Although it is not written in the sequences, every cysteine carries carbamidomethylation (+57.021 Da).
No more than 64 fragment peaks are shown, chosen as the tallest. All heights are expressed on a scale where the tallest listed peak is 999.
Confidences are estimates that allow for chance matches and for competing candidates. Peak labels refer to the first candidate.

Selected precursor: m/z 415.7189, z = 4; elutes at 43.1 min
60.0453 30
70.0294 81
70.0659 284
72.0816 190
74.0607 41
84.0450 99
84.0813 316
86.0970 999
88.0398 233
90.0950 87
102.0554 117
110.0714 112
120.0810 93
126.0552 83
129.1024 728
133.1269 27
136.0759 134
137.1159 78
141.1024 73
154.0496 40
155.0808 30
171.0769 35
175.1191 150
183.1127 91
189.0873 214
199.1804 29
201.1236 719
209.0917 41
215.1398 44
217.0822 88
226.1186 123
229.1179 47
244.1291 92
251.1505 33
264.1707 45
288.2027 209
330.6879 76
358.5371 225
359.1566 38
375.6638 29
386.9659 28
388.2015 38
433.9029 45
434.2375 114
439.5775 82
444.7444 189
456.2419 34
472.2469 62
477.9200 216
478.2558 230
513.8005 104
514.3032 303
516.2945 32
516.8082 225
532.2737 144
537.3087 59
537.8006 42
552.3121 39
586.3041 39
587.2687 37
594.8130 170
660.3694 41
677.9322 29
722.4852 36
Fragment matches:
175.1191 → y1 +R
288.2027 → y2 +I
532.2737 → y4 +DE
660.3694 → y5 +K
330.6879 → y5++
388.2015 → y6++ +D
444.7444 → y7++ +L
358.5371 → y9+++ +GK
594.8130 → y10++ +D
439.5775 → y11+++ +K
477.9200 → y12+++ +N(+0.98)
386.9659 → y13++++ +L
229.1179 → b2 +DL
587.2687 → b5 +N(+0.98)KD
586.3041 → y10-NH3++
434.2375 → b8-H2O++
88.0398 → a1
201.1236 → a2
244.1291 → int(N(+0.98)K)
359.1566 → int(N(+0.98)KD)
84.0450 → Imm-E-H2O
84.0813 → Imm-K-NH3
86.0970 → Imm-L/I
102.0554 → Imm-E
478.2558 → y12+++ M+1
Top hit: DLN(+0.98)KDGKLDKDEIR [secure, 99%]
PTMs: deamidation on N3
Molecular formula: C69H118N20O27
Monoisotopic mass: 1658.8475 Da
Share of listed intensity explained: 54%
Bonds covered: 11 of 13
Protein match: Reticulocalbin-1 (RCN1, Q15293)
Position in protein: 257-270
Species: Homo sapiens
Neutral mass: 1658.846 Da

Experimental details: The analysed material came from Homo sapiens. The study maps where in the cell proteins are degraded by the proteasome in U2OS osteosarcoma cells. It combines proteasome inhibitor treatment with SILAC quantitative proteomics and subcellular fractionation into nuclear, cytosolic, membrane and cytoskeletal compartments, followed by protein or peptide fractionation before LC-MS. Conditions of this sample: strain: U2OS; material: cells; method: SILAC labelling, Q Exactive. Protein digestion was performed with trypsin. Fragmentation used: HCD.